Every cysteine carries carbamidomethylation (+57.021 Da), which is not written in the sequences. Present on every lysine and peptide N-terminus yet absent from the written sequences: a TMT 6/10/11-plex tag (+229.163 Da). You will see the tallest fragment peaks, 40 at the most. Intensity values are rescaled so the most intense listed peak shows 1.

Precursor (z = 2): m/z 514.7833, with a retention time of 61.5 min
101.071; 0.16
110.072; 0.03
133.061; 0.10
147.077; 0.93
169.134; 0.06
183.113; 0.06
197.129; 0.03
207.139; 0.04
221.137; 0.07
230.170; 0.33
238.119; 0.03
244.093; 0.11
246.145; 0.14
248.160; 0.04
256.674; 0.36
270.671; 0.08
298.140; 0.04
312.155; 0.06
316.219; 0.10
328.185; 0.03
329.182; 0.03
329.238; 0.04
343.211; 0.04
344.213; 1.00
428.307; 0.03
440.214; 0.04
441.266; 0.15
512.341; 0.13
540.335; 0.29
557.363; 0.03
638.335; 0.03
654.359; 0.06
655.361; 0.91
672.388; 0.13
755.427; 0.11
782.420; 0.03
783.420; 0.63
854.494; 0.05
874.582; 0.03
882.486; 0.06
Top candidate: NPVDQVQ
ID confidence: confident
Modified residues: only the fixed ones
Molecular formula: C41[13C]4H74N11[15N]O15
Explained intensity: 81%
Cleavages seen: 6 of 6
Precursor neutral mass: 1027.552 Da
Termini: one end was not made by the enzyme
Residues whose order the peaks leave open: none
Annotated peaks:
* 101.07 = immonium Q
* 147.08 = y1+
* 169.13 = int(PV-CO)
* 197.13 = int(PV)
* 230.17 = cleaved tag
* 244.09 = int(DQ)
* 246.15 = y2+
* 312.16 = int(PVD)
* 316.22 = a1+
* 344.21 = b1+
* 440.21 = int(PVDQ)
* 441.27 = b2+
* 512.34 = a3+
* 540.34 = b3+
* 638.34 = b4-NH3+
* 655.36 = b4+
* 755.43 = a5+
* 783.42 = b5+
* 854.49 = a6+
* 882.49 = b6+

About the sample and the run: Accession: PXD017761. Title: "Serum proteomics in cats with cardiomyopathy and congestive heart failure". Sample from Felis catus. Sample conditions: material: serum. The protease here was trypsin. Acquired on Q Exactive.